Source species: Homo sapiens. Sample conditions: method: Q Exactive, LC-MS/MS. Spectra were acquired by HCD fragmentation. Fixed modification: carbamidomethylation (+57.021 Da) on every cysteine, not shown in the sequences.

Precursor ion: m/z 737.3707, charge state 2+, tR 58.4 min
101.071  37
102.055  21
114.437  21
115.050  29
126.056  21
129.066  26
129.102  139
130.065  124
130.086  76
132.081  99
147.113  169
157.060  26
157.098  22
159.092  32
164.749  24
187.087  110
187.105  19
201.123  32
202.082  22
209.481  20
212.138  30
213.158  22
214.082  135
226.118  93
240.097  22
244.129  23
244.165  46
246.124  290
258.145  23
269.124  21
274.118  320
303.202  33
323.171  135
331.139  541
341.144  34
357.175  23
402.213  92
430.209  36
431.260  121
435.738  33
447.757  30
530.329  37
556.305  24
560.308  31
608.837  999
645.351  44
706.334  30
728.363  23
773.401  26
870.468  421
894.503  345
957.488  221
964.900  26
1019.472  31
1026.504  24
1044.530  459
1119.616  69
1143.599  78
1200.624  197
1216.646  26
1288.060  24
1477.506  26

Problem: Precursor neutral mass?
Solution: Take the m/z, subtract 1.00728, multiply what remains by 2, and you get 1472.727 Da.

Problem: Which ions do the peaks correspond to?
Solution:
y1: 147.113
y3: 303.202
y4: 431.260
y5: 530.329
y6: 645.351
y8: 870.468
y8^2: 435.738
y9: 957.488
y10: 1044.530
y11: 1143.599
y12: 1200.624
b2: 274.118
b3: 331.139
b4: 430.209
y1-18: 129.102
y1-17: 130.086
a2: 246.124
a4: 402.213
prec-18^2: 728.363
internal GV: 157.098
internal PQ: 226.118
internal GVS: 244.129
internal PQD: 341.144
imm. Q: 101.071
imm. W: 159.092

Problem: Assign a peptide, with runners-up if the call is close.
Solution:
  SWGVSSPQDVQGVK	0.99

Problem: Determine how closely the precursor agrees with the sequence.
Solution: Calculated m/z 737.3703 implies an error of +0.6 ppm.

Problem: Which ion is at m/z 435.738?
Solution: m/z 435.738 is labelled y8^2, which refers to the last 8 residues (PQDVQGVK), charge 2+.

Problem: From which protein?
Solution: Sialoadhesin (SIGLEC1, Q9BZZ2), residues 20 to 33.